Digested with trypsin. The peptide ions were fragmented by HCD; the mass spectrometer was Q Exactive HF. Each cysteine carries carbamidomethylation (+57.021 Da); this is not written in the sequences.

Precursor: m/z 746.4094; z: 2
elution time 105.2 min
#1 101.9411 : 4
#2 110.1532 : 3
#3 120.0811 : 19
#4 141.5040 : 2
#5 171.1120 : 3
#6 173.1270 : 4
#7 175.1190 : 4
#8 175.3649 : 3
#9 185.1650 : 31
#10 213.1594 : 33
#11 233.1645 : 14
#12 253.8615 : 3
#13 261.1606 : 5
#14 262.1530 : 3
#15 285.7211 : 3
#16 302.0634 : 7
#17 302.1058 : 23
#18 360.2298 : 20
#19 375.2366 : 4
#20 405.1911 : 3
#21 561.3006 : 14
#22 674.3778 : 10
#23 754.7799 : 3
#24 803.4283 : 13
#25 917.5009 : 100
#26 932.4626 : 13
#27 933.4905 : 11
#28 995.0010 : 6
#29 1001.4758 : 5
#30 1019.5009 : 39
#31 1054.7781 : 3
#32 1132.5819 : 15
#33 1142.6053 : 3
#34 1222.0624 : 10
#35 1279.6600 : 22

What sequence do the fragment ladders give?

The neutral mass of the precursor (m/z 746.4094, 2+) is 1490.804 Da.

The y ions, taken from the C-terminus, build up from water plus a proton (19.018):
y1 175.1190: +156.1012 = R
y2 262.1530: +87.0340 = S
y3 375.2366: +113.0836 = L/I
y? 561.3006: +186.0640 = a gap that may be W, or A + D, or E + G (this step gives no order)
y? 674.3778: +113.0772 = L/I
y? 803.4283: +129.0505 = E
y? 932.4626: +129.0343 = E
y? 1019.5009: +87.0383 = S
y? 1132.5819: +113.0810 = L/I
y? 1279.6600: +147.0781 = F
Last y -> MH+ (whole peptide): 212.15 = a gap that may be L/I + V (this step gives no order)

Stepping through the b ions from the N-terminus, beginning from a proton (1.007):
b2 213.1594: +212.1521 = a gap that may be L/I + V (this step gives no order)
b3 360.2298: +147.0704 = F

What the steps support is [212.1521]FLSEEL[186.0640]LSR; they leave the rest open. Leu and Ile weigh the same, so both are written L.

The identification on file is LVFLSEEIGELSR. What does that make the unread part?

LV accounts for the 212.1521 gap (calc. 212.152).
GE accounts for the 186.0640 gap (calc. 186.064).
The whole peptide comes to 1490.798 Da, against 1490.804 measured.

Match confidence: very high, 99%
Explained peaks: y9 = 1019.5009, b2 = 213.1594, a2 = 185.1650, y11 = 1279.6600, b3 = 360.2298, imm F = 120.0811, y10 = 1132.5819, y5 = 561.3006, internal FL-28 = 233.1645, y8 = 932.4626, y7 = 803.4283, y6 = 674.3778, internal FL = 261.1606, y9-18 = 1001.4758, y1 = 175.1190, y3 = 375.2366, y2 = 262.1530, internal IG = 171.1120